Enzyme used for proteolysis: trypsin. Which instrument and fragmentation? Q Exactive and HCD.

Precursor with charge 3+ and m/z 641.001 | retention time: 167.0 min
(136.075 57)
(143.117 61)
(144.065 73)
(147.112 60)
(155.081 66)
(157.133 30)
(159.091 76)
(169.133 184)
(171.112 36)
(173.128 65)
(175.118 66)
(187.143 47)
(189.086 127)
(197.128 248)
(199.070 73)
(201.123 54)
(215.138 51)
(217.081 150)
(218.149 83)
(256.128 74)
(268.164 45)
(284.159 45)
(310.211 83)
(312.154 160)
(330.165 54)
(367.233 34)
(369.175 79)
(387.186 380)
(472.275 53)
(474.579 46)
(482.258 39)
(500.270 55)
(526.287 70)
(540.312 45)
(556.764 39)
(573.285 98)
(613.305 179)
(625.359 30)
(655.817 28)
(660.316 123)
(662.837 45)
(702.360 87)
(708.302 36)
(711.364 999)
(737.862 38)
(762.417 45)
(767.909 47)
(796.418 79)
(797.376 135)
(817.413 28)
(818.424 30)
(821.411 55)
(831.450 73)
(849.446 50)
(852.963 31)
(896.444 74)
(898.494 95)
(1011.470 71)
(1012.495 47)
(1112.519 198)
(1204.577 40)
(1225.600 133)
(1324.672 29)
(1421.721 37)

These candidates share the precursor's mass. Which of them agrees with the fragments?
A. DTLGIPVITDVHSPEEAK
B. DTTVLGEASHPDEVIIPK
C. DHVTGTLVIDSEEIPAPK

Candidate A. Matched b and y ions by option: 22 for A, 4 for B and 1 for C.

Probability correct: 99%
Annotated peaks: 143.117 = int. LG-28, 147.112 = y1, 169.133 = int. PV-28, 171.112 = int. LG, 187.143 = int. TL-28, 189.086 = a2, 197.128 = int. PV, 199.070 = b2-18, 201.123 = y2-17, 215.138 = int. TL, 217.081 = b2, 218.149 = y2, 268.164 = int. GIP, 310.211 = int. IPV, 312.154 = b3-18, 330.165 = b3, 367.233 = int. GIPV, 369.175 = b4-18, 387.186 = b4, 472.275 = a5, 482.258 = b5-18, 500.270 = b5, 526.287 = int. PVITD, 556.764 = y10^2, 573.285 = y5, 613.305 = y11^2, 660.316 = y6, 662.837 = y12^2, 702.360 = y13-18^2, 711.364 = y13^2, 767.909 = y14^2, 796.418 = y15^2, 797.376 = y7, 852.963 = y16^2, 896.444 = y8, 1011.470 = y9, 1112.519 = y10, 1225.600 = y11, 1324.672 = y12, 1421.721 = y13